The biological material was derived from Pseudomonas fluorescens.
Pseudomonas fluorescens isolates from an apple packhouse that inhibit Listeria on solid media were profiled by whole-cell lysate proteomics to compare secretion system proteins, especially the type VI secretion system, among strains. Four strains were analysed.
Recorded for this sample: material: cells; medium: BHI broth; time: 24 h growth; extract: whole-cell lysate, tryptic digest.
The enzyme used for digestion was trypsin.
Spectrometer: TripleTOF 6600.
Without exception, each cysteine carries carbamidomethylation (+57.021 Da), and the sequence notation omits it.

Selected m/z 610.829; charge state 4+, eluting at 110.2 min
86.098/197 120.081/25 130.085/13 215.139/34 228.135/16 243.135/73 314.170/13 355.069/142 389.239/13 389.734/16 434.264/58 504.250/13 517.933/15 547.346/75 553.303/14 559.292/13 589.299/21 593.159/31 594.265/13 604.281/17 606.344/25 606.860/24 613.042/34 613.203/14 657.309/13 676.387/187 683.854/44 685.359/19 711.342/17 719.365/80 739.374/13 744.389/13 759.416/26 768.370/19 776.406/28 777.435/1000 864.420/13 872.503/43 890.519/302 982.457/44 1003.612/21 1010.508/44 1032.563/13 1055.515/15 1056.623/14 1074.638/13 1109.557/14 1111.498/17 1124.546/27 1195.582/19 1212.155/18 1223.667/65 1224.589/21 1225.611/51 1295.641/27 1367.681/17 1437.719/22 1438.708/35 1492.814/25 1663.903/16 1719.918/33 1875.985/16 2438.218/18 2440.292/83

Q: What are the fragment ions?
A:
434.264  y4
547.346  y5 +L
676.387  y6 +E
777.435  y7 +T
890.519  y8 +L
1003.612  y9 +L
1074.638  y10 +A
776.406  y22³⁺
243.135  b2 +IE
314.170  b3 +A
1010.508  b9
1109.557  b10 +V
1224.589  b11 +D
1295.641  b12 +A
1437.719  b14 +AA
719.365  b14²⁺
130.085  y1-NH3
759.416  y7-H2O
872.503  y8-H2O
1056.623  y10-H2O
604.281  b11-NH3²⁺
1875.985  b18-H2O
215.139  a2
2440.292  prec
86.098  imm. L/I
120.081  imm. F

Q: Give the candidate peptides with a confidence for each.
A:
1. IEAGKSYNFVDAAALLTELSTVK	99%

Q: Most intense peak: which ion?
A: m/z 777.435 is assigned as y7, that is, the last 7 residues (TELSTVK), charge 1+.

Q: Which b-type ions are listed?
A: b2, b3, b9, b10, b11, b12 and b14.

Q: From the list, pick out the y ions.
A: y4, y5, y6, y7, y8, y9, y10 and y22.

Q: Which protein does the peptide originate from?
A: Large ribosomal subunit protein uL1 (rplA, A0A0D0TJ20), residues 15 to 37.